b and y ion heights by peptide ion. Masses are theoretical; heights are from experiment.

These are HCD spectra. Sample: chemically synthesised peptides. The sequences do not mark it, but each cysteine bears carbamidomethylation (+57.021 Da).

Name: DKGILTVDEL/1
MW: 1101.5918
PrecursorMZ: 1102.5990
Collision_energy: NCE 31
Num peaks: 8
244.129 31 b2
301.151 33 b3
414.235 100 b4
527.319 100 b5
628.366 79 b6
727.435 88 b7
842.462 91 b8
971.504 61 b9

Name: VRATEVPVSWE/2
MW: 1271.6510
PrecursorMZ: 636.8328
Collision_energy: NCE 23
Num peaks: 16
148.060 11 y1
334.140 49 y2
377.216 7 b7++
421.172 43 y3
426.751 6 b8++
470.267 12 b9++
520.240 3 y4
557.304 9 b5
563.306 12 b10++
617.293 82 y5
656.373 100 b6
716.361 5 y6
753.425 1 b7
852.494 72 b8
939.526 65 b9
1125.605 9 b10

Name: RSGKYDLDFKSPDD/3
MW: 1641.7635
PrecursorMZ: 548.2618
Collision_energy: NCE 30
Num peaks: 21
134.045 29 y1
249.072 7 y2
296.664 14 b5++
346.124 71 y3
354.177 100 b6++
410.719 50 b7++
429.257 36 b4
433.157 43 y4
468.233 64 b8++
541.767 14 b9++
561.251 29 y5
592.320 21 b5
605.814 43 b10++
649.330 71 b11++
707.347 36 b6
708.320 50 y6
755.370 14 b13++
823.347 50 y7
935.458 14 b8
936.431 21 y8
1082.526 7 b9

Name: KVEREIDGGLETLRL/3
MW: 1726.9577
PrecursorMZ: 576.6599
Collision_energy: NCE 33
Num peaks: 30
132.102 23 y1
228.171 5 b2
288.203 16 y2
321.682 7 b5++
357.213 2 b3
372.734 2 y6++
378.224 8 b6++
401.287 16 y3
435.738 24 b7++
464.248 5 b8++
492.759 17 b9++
502.335 58 y4
513.314 2 b4
549.301 13 b10++
613.822 7 b11++
631.377 82 y5
642.357 5 b5
664.346 4 b12++
686.383 11 y12++
750.904 63 y13++
755.441 4 b6
800.439 100 y14++
858.504 35 y8
870.468 8 b7
927.489 4 b8
973.531 12 y9
984.511 18 b9
1086.615 1 y10
1097.595 4 b10
1215.658 1 y11

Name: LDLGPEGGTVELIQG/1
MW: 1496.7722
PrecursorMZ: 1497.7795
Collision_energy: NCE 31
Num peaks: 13
204.098 11 y2
229.118 12 b2
317.182 9 y3
342.202 21 b3
625.319 31 b6
682.341 20 b7
739.362 32 b8
840.410 100 b9
939.478 47 b10
1068.521 96 b11
1099.563 14 y11
1181.605 69 b12
1294.689 22 b13